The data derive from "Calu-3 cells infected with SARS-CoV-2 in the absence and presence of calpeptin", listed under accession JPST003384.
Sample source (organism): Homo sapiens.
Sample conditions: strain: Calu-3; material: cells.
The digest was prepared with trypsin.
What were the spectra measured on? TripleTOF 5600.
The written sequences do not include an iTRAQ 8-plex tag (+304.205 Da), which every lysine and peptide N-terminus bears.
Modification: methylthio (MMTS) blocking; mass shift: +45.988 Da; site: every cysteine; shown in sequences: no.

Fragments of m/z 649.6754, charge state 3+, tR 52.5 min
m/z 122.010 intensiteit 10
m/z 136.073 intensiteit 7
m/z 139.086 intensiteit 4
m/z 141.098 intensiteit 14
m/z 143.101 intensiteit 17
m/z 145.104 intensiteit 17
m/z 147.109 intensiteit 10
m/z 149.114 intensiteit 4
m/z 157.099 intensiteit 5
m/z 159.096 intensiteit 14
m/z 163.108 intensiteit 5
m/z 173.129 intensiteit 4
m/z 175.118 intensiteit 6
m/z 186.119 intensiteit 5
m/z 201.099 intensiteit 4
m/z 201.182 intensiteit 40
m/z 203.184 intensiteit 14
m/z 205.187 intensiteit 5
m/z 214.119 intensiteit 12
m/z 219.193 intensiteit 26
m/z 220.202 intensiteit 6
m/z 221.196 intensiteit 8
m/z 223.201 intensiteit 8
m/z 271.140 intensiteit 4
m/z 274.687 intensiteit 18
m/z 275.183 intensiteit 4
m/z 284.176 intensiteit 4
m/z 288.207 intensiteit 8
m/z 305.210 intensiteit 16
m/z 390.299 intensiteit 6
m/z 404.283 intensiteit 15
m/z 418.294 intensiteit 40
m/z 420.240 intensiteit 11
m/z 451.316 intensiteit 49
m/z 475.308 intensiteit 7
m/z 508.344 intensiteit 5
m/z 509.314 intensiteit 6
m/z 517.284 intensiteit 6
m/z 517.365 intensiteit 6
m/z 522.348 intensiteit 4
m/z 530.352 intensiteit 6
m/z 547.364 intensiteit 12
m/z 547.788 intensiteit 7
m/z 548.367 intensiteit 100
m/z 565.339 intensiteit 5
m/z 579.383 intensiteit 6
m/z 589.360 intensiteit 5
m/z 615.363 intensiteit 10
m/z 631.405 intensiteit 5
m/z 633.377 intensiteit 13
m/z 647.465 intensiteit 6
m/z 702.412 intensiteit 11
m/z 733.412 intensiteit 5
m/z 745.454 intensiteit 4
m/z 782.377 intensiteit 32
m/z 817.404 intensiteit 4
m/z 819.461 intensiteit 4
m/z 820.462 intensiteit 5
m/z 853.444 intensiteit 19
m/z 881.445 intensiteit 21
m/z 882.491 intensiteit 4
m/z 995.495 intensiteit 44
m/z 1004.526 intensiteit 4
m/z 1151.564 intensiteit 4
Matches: {"LGGTCVNVGCVPK": "almost certain"}
Calculated monoisotopic mass: 1946.0071 Da
Share of listed intensity explained: 49%
Backbone bonds with an ion: 10 of 12
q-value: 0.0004
Neutral mass: 1946.004 Da
Matched peaks:
271.140: internal NVG
274.687: y2++
305.210: intact tag
390.299: a1
418.294: b1
451.316: y1
475.308: b2
548.367: y2
615.363: b4-H2O
633.377: b4
782.377: b5
853.444: y5
881.445: b6
995.495: b7
1151.564: b9